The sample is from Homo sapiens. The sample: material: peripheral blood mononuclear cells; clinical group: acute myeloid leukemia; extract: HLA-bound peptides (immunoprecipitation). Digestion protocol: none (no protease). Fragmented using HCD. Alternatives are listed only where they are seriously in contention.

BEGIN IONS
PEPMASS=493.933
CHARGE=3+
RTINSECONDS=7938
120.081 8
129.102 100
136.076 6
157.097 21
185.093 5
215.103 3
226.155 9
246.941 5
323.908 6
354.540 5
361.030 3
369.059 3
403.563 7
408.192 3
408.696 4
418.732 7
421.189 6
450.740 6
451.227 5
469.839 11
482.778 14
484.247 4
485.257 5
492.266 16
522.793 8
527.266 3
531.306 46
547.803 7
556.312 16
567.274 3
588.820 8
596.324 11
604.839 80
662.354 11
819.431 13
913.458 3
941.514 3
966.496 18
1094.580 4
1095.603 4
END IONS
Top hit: GVDPKFLRNMRF (prob. 99%)
Modifications: none | Elemental formula: C67H106N20O16S | Monoisotopic mass: 1478.7816 Da | Explained intensity: 76% | Bond coverage: 6 of 11 | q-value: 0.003 | Species: Homo sapiens | Residues whose order the peaks leave open: G1-V2, L7-R8, N9-F12
Fragment assignments:
120.081: imm. F
129.102: a2
157.097: b2
215.103: internal VD
226.155: internal PK
403.563: y9+++
418.732: y6++
492.266: y7++
531.306: internal FLRN
547.803: y8-NH3++
556.312: y8++
567.274: y4
596.324: y9-NH3++
604.839: y9++
662.354: y10++
819.431: y6-NH3
966.496: y7-NH3
1094.580: y8-NH3